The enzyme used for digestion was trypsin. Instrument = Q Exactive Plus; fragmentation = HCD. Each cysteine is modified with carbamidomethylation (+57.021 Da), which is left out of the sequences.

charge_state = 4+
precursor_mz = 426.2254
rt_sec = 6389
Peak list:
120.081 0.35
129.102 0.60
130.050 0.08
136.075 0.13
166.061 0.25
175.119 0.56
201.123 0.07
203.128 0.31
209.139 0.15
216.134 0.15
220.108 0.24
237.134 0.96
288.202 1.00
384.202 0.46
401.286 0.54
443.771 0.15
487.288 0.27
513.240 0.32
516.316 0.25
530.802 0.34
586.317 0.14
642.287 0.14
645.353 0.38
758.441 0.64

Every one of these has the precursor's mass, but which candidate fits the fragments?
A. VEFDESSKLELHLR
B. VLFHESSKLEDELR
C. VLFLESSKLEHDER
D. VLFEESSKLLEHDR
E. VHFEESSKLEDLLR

Answer: E
Counting the matched b and y ions gives 2 for A, 2 for B, 1 for C, 1 for D and 13 for E.

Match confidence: 0.99
Annotated peaks: 120.081 immonium F | 175.119 y1 | 209.139 a2 | 216.134 internal-SK | 237.134 b2 | 288.202 y2 | 384.202 b3 | 401.286 y3 | 443.771 y7^2 | 487.288 y8^2 | 513.240 b4 | 516.316 y4 | 530.802 y9^2 | 586.317 y10-18^2 | 642.287 b5 | 645.353 y5 | 758.441 y6